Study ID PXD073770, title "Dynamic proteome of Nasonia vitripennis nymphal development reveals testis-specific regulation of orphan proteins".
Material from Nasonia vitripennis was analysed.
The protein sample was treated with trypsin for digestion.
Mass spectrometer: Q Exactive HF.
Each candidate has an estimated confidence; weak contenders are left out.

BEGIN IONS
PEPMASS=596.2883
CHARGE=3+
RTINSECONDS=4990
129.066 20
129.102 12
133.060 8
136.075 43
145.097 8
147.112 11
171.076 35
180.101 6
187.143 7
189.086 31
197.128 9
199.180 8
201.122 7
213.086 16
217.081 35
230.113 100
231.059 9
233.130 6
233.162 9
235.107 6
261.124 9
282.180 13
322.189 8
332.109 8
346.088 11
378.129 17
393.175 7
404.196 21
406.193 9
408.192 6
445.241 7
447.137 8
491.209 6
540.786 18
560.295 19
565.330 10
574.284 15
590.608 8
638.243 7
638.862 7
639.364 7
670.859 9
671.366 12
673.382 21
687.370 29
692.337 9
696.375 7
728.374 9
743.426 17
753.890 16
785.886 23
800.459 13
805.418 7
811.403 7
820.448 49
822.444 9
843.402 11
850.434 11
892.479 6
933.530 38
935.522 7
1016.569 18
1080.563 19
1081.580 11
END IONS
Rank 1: TDDDFLM(+15.99)IFLRPC(+57.02)K
ID confidence: very high
Modifications: oxidation on M7 and carbamidomethylation on C13
Calculated mass: 1785.8430 Da
Backbone bonds with an ion: 11 of 13
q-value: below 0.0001
Protein: CRAL-TRIO domain-containing protein (A0A7M7QIM4)
Position in protein: 51-64
Species: Nasonia vitripennis
Neutral mass: 1785.843 Da
Stretches of unproven order: F5-L6, P12-C13
Fragment matches: 129.10 is y1-H2O, 147.11 is y1, 189.09 is a2, 217.08 is b2, 332.11 is b3, 346.09 is int(DDD), 378.13 is int(DDF), 404.20 is y3, 408.19 is int(FLM(+15.99)), 447.14 is b4, 491.21 is int(DDFL), 540.79 is y8++, 560.30 is y4, 590.61 is precursor-NH3+++, 638.86 is y10-CH4SO++, 639.36 is y10-CH4SO++ 13C, 670.86 is y10++, 671.37 is y10++ 13C, 673.38 is y5, 692.34 is b11++, 696.38 is y11-CH4SO++, 728.37 is y11++, 753.89 is y12-CH4SO++, 785.89 is y12++, 811.40 is y13-CH4SO++, 820.45 is y6, 843.40 is y13++, 933.53 is y7, 1016.57 is y8-CH4SO, 1080.56 is y8